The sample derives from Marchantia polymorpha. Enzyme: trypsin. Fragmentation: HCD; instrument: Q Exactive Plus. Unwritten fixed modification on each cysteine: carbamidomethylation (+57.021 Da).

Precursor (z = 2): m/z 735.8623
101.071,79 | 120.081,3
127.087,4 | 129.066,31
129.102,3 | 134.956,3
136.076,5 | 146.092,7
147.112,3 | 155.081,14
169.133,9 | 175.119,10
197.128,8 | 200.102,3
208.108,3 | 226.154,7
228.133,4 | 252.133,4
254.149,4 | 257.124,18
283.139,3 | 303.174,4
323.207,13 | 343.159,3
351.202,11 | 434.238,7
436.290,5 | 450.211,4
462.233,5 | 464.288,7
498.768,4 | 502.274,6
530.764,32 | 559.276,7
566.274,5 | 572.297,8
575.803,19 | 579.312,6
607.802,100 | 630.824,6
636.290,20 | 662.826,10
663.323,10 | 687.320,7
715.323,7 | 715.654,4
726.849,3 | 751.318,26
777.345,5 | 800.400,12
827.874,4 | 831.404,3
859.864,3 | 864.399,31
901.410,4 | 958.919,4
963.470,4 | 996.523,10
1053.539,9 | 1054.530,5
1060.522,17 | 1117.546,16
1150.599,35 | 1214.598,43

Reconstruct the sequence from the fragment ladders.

Precursor record: m/z 735.8623 | charge 2+ | neutral mass 1469.710 Da.

y ions in order from the C-terminus, measured from water plus a proton (19.018):
y1 175.119: +156.101 = R
y2 303.174: +128.055 = Q
y3 450.211: +147.037 = M(+15.99)
y4 636.290: +186.079 = W
y5 751.318: +115.028 = D
y6 864.399: +113.081 = L/I
y7 963.470: +99.071 = V
y8 1060.522: +97.052 = P
y9 1117.546: +57.024 = G
y10 1214.598: +97.052 = P
Gap from the last y ion to MH+: 256.12 = tentatively Q + Q

For the b series, read from the N-terminus and start from a proton (1.007):
b 129.066: +128.059 = a gap consistent with Q, or A + G
b 257.124: +128.058 = Q

That gives [gap 128.059]QPGPVLDWM(ox)QR; these steps do not settle the rest. Leu and Ile weigh the same, so both are written L.

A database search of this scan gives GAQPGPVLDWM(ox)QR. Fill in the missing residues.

- GA: calculated 128.059, observed 128.059
Its calculated mass is 1469.709 Da, and the precursor gives 1469.710.

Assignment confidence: 0.99
Identified fragments: a2 (101.071), int. PG-CO (127.087), b2 (129.066), int. PG (155.081), int. PV-CO (169.133), y1 (175.119), int. PV (197.128), int. AQ (200.102), int. PGP (252.133), int. GPV (254.149), b3 (257.124), int. QPG (283.139), y2 (303.174), int. PGPV (351.202), y3 (450.211), int. PGPVL (464.288), y8-CH4SO++ (498.768), y8++ (530.764), y9++ (559.276), y10-CH4SO++ (575.803), int. PGPVLD (579.312), y10++ (607.802), y4 (636.290), y11-H2O++ (662.826), y11-NH3++ (663.323), y5-CH4SO (687.320), precursor-H2O++ (726.849), y5 (751.318), y6-CH4SO (800.400), y6 (864.399), y7 (963.470), y8-CH4SO (996.523), y9-CH4SO (1053.539), y8 (1060.522), y9 (1117.546), y10-CH4SO (1150.599), y10 (1214.598)